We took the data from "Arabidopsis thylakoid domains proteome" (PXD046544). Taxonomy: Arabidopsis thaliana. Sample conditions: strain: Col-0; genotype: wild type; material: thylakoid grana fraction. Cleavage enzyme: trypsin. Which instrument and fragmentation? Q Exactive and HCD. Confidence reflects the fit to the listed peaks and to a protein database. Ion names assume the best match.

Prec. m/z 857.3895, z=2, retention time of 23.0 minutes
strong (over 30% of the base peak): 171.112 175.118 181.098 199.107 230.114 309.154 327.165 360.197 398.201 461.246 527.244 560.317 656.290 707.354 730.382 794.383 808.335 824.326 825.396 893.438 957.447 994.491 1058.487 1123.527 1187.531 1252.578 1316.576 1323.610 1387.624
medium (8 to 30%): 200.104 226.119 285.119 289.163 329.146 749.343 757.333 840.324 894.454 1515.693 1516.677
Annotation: 175.118 -> y_1 +R; 289.163 -> y_2 +N; 360.197 -> y_3 +A; 461.246 -> y_4 +T; 560.317 -> y_5 +V; 707.354 -> y_6 +M[+15.9949]; 794.383 -> y_7 +S; 957.447 -> y_8 +Y; 1058.487 -> y_9 +T; 1187.531 -> y_10 +E; 1316.576 -> y_11 +E; 1387.624 -> y_12 +A; 1515.693 -> y_13 +Q; 199.107 -> b_2 +PT; 327.165 -> b_3 +Q; 398.201 -> b_4 +A; 527.244 -> b_5 +E; 656.290 -> b_6 +E; 757.333 -> b_7 +T; 730.382 -> y_7-CH4SO; 994.491 -> y_9-CH4SO; 1252.578 -> y_11-CH4SO; 1323.610 -> y_12-CH4SO; 749.343 -> y_13-H2O(2+); 181.098 -> b_2-H2O; 309.154 -> b_3-H2O; 171.112 -> a_2; 825.396 -> precursor-CH4SO(2+); 200.104 -> QA internal; 230.114 -> TQ internal; 329.146 -> QAE internal
Peptide matches:
1. PTQAEETYSM[+15.9949]VTANR [0.99]
Chemical formula: C70H112N20O28S; Error: -1.8 ppm; Cleavages seen: 13 of 14; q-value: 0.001; Source protein: Photosystem II D2 protein (psbD, P56761); Location: 238-252; Protein's organism: Arabidopsis thaliana